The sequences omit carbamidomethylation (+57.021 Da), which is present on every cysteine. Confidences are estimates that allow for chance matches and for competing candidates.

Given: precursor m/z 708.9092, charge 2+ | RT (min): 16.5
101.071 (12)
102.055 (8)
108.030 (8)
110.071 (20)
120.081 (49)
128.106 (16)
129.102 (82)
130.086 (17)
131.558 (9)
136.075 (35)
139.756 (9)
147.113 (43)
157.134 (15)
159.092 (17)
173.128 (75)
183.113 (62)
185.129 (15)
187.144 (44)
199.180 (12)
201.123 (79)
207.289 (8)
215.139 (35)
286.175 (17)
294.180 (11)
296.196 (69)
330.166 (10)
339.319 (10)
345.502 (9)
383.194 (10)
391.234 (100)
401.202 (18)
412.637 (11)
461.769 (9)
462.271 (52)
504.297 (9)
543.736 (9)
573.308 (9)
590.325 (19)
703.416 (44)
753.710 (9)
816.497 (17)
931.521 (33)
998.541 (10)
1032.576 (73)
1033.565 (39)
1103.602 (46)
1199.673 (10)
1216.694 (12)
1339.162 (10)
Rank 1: VTLATDIIQAPFK 0.99
Modifications: none
Theoretical neutral mass: 1415.8024 Da
Precursor error: +1.0 ppm
Bonds covered: 11 of 12
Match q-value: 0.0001
Measured neutral mass: 1415.804 Da
Residues whose order the peaks leave open: V1-T2
Fragment ions:
101.071 (12) <Q immonium>
102.055 (8) <?>
108.030 (8) <?>
110.071 (20) <?>
120.081 (49) <F immonium>
128.106 (16) <?>
129.102 (82) <y1-H2O>
130.086 (17) <y1-NH3>
131.558 (9) <?>
136.075 (35) <?>
139.756 (9) <?>
147.113 (43) <y1>
157.134 (15) <internal-LA-CO>
159.092 (17) <?>
173.128 (75) <a2>
183.113 (62) <b2-H2O>
185.129 (15) <internal-LA>
187.144 (44) <internal-TL-CO>
199.180 (12) <?>
201.123 (79) <b2>
207.289 (8) <?>
215.139 (35) <internal-TL>
286.175 (17) <internal-TLA>
294.180 (11) <y2>
296.196 (69) <b3-H2O>
330.166 (10) <internal-TDI>
339.319 (10) <?>
345.502 (9) <?>
383.194 (10) <?>
391.234 (100) <y3>
401.202 (18) <internal-LATD>
412.637 (11) <?>
461.769 (9) <?>
462.271 (52) <y4>
504.297 (9) <?>
543.736 (9) <?>
573.308 (9) <y5-NH3>
590.325 (19) <y5>
703.416 (44) <y6>
753.710 (9) <?>
816.497 (17) <y7>
931.521 (33) <y8>
998.541 (10) <?>
1032.576 (73) <y9>
1033.565 (39) <?>
1103.602 (46) <y10>
1199.673 (10) <y11-NH3>
1216.694 (12) <y11>
1339.162 (10) <?>

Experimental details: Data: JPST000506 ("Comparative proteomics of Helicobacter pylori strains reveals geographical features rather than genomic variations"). Sample conditions: organism: Helicobacter pylori. The proteins were cleaved with trypsin.